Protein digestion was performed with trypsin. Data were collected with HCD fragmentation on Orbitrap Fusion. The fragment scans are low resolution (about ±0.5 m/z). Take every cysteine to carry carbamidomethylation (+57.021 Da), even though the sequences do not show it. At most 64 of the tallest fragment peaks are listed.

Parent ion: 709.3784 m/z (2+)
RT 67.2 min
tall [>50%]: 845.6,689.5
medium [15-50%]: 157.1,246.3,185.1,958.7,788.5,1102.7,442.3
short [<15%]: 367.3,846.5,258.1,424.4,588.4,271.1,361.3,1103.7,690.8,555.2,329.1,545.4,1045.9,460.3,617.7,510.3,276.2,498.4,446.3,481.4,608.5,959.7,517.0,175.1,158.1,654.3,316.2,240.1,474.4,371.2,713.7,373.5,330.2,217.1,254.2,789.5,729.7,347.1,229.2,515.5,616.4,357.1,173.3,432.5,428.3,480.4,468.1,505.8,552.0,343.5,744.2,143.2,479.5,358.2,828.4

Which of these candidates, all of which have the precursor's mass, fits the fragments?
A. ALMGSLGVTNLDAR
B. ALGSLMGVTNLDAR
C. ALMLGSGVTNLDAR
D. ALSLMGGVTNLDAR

ALMGSLGVTNLDAR, choice A.

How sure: very high, 99%
Peak identities: 845.6 y(8), 689.5 y(6), 157.1 a(2), 246.3 y(2), 958.7 y(9), 788.5 y(7), 1102.7 y(11), 442.3 b(5)-H2O, 846.5 y(8) 13C, 588.4 y(5), 361.3 y(3), 1103.7 y(11) 13C, 545.4 a(6), 460.3 b(5), 617.7 y(12)++, 959.7 y(9) 13C, 316.2 b(3), 474.4 y(4), 789.5 y(7) 13C, 229.2 y(2)-NH3, 552.0 y(11)++